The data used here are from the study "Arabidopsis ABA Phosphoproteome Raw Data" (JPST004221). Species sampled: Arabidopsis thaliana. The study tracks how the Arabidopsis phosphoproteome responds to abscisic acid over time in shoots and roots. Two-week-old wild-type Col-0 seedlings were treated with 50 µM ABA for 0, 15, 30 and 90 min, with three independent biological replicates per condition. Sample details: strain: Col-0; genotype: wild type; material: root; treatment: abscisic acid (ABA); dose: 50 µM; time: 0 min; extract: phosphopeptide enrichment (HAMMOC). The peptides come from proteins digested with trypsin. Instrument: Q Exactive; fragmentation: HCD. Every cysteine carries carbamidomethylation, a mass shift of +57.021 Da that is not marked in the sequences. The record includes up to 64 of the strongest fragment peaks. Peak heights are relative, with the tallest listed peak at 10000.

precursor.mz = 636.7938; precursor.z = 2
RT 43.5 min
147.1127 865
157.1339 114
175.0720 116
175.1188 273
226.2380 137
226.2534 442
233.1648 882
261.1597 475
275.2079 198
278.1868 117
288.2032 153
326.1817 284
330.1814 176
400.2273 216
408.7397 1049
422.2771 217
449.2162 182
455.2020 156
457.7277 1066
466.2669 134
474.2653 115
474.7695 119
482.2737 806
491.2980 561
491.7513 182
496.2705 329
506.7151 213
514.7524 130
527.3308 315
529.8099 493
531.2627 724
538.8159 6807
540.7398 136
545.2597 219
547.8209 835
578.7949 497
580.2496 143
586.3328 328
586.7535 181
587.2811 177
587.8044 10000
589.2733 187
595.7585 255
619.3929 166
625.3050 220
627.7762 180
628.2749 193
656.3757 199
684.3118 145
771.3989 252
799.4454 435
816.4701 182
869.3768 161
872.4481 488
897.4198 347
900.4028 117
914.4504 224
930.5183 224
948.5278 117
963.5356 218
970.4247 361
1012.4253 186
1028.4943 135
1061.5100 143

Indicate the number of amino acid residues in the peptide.
The peptide is 9 residues long.

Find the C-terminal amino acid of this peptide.
Lysine, K.

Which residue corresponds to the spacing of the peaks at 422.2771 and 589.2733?
Measured gap 166.9962 versus residue mass 166.9984: a match to serine (S) with phosphorylation.

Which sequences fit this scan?
* IFS(+79.97)QKS(+79.97)FKK: 0.99

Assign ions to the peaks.
147.1127 is y1+; 233.1648 is a2+; 261.1597 is b2+; 275.2079 is y2+; 330.1814 is b3-H3PO4+; 422.2771 is y3+; 457.7277 is y7-H3PO4++; 491.2980 is y4-H3PO4+; 506.7151 is y7++; 514.7524 is b8-H3PO4++; 531.2627 is y8-H3PO4++; 580.2496 is y8++; 586.3328 is b5-H3PO4+; 587.8044 is precursor-H3PO4++; 589.2733 is y4+; 619.3929 is y5-H3PO4+; 628.2749 is precursor-NH3++; 684.3118 is b5+; 900.4028 is b7-H3PO4+; 914.4504 is y7-H3PO4+; 1012.4253 is y7+; 1028.4943 is b8-H3PO4+; 1061.5100 is y8-H3PO4+

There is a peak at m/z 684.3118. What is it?
That peak, m/z 684.3118, is b5+: the first 5 residues (IFSQK), charge 1+.